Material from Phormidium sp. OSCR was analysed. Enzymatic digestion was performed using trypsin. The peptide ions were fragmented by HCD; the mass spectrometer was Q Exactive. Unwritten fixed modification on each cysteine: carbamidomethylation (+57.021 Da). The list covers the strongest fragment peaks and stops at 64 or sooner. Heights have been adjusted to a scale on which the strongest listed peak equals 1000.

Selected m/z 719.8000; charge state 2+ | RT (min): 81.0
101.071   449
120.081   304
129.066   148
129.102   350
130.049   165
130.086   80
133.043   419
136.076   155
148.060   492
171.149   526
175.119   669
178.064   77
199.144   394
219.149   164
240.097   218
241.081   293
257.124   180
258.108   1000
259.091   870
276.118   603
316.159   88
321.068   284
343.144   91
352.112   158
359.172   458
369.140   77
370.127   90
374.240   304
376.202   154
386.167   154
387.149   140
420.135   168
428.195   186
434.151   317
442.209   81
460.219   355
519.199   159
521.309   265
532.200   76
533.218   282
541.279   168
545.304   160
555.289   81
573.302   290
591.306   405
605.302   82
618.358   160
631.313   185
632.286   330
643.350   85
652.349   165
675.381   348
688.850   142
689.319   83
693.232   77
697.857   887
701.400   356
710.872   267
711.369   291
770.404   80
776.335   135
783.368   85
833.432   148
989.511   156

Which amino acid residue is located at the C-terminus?
The residue is glutamate (E).

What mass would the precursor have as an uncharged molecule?
1437.585 Da, which is the difference m/z − 1.00728 multiplied by 2.

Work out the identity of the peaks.
101.071 (immonium Q), 130.049 (y1-H2O), 133.043 (immonium C(cam)), 148.060 (y1), 171.149 (a2), 199.144 (b2), 258.108 (y2-H2O), 259.091 (y2-NH3), 276.118 (y2), 359.172 (b3), 386.167 (y3-H2O), 387.149 (y3-NH3), 420.135 (int. VCC), 434.151 (int. CCL), 519.199 (b4), 533.218 (int. VCCL), 632.286 (b5), 689.319 (b6), 776.335 (b7)

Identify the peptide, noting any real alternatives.
VVCCLGSDGSQQE
Probability: 99%

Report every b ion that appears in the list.
b2, b3, b4, b5, b6 and b7.

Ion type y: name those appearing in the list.
y1 and y2.